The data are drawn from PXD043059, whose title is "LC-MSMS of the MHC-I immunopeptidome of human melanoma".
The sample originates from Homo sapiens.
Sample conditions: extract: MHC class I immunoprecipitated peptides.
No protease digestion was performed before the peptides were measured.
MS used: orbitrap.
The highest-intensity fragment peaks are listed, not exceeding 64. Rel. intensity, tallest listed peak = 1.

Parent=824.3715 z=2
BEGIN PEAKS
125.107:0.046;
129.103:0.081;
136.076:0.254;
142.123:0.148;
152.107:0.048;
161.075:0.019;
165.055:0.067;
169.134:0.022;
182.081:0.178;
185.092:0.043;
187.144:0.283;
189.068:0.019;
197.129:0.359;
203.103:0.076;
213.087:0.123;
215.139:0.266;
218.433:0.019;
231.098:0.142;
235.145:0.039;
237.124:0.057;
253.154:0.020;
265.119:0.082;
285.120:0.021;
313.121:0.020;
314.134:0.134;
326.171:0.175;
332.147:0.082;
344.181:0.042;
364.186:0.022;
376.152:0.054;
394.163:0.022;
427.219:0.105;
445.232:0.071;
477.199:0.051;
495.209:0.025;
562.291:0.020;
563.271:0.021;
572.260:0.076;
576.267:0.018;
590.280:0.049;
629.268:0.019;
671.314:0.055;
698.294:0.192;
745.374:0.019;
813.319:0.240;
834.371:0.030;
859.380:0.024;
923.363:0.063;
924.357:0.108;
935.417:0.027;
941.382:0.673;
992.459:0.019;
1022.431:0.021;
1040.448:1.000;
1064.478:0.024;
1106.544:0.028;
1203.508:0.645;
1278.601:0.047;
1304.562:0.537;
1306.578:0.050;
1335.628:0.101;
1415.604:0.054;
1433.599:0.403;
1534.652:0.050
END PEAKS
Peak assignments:
  182.081 y1+ +Y
  313.121 y2+ +M
  698.294 y6+
  813.319 y7+ +D
  941.382 y8+ +Q
  1040.448 y9+ +V
  1203.508 y10+ +Y
  1304.562 y11+ +T
  1433.599 y12+ +E
  1534.652 y13+ +T
  215.139 b2+ +LT
  344.181 b3+ +E
  445.232 b4+ +T
  1106.544 b9+
  1278.601 b11+ +GD
  1335.628 b12+ +G
  923.363 y8-H2O+
  924.357 y8-NH3+
  1022.431 y9-H2O+
  1415.604 y12-H2O+
  197.129 b2-H2O+
  326.171 b3-H2O+
  427.219 b4-H2O+
  590.280 b5-H2O+
  187.144 a2+
  161.075 GM-CO internal
  189.068 GM internal
  203.103 TE-CO internal
  213.087 TE-H2O internal
  231.098 TE internal
  237.124 TY-CO internal
  265.119 TY internal
  314.134 TET-H2O internal
  332.147 TET internal
  364.186 TYV internal
  376.152 ETY-H2O internal
  394.163 ETY internal
  495.209 TETY internal
  136.076 imm Y
Top hit: LTETYVQDRGDGMY
Est. probability: 0.99
Formula: C70H106N18O26S
Precursor error: +2.3 ppm
Share of listed intensity explained: 87%
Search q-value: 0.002
Taxon: Homo sapiens
Precursor neutral mass: 1646.728 Da